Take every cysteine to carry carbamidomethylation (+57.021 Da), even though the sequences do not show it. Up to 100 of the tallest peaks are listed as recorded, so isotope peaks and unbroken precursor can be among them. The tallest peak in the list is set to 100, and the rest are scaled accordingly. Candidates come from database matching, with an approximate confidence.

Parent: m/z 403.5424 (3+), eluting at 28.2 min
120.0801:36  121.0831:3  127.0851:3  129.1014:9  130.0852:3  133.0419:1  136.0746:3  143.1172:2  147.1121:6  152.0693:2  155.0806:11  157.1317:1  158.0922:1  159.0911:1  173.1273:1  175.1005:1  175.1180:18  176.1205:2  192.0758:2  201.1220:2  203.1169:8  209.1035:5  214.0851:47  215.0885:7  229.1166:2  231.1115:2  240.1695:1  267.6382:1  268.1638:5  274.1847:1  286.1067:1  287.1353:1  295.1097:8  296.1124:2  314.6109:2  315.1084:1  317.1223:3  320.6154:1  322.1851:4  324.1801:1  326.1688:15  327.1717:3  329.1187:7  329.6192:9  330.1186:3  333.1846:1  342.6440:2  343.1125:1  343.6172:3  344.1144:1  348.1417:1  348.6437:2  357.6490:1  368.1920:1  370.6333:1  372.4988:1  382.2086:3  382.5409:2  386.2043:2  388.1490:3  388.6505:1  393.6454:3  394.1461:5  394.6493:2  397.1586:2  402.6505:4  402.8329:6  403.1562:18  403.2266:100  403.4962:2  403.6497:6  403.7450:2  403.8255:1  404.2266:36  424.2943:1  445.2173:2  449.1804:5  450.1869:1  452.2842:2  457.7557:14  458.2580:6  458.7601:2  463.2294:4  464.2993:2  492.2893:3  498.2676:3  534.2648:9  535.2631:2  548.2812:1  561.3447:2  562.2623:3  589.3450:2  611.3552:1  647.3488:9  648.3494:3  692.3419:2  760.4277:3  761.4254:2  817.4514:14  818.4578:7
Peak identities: no ion series assigned
Candidate: not identified
Precursor neutral mass: 1207.605 Da

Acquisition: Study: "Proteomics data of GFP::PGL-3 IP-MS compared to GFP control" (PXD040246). Organism of origin: Caenorhabditis elegans. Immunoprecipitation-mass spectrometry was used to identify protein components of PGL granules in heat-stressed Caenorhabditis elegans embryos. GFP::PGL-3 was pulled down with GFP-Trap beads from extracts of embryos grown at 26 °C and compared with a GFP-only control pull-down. Conditions of this sample: material: embryos; treatment: heat stress (26 °C); extract: GFP-Trap immunoprecipitation. Digestion protease: trypsin. Data were collected with HCD fragmentation on Orbitrap Exploris 480.